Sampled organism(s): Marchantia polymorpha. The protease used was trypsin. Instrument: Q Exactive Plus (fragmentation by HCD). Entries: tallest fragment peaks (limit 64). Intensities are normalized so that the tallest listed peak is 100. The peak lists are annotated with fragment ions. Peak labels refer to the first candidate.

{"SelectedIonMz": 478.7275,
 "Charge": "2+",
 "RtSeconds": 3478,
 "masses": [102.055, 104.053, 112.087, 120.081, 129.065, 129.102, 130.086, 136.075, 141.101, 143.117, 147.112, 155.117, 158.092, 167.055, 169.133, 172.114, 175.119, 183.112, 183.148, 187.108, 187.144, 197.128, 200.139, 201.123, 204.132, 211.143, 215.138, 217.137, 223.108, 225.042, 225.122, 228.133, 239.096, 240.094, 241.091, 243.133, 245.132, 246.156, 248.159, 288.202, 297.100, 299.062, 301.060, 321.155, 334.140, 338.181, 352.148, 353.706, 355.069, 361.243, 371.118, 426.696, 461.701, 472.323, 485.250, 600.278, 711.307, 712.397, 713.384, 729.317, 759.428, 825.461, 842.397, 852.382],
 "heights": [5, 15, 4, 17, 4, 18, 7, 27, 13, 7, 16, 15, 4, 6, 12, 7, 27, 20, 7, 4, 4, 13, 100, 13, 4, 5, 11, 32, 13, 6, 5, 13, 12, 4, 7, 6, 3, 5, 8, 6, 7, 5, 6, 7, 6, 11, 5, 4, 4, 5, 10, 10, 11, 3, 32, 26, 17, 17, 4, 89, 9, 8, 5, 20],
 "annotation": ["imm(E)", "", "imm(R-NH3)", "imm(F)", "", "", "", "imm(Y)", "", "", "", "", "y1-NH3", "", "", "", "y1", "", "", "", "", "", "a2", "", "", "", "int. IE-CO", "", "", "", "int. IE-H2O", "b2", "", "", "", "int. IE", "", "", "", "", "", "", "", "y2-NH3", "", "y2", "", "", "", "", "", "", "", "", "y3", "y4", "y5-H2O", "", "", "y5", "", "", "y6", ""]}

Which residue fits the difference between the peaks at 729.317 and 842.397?
Between the peaks lies a gap of 113.080, matching leucine or isoleucine (L/I), for which the residue mass is 113.084.

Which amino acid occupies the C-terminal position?
That is arginine (R).

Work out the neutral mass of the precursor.
Taking the proton mass 1.00728 off the m/z and then multiplying by 2 gives 955.440 Da.

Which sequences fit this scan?
NIEDFYR
Probability: 0.99
Lower-ranked matches: n/a

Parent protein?
Protein kinase domain-containing protein (AXG93_2145s1330, A0A176VYG1), residues 321 to 327; the same sequence is also encoded elsewhere (other genes: 1).

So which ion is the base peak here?
The annotation at m/z 200.139 is a2, which stands for the first 2 residues (NI), charge 1+, minus CO.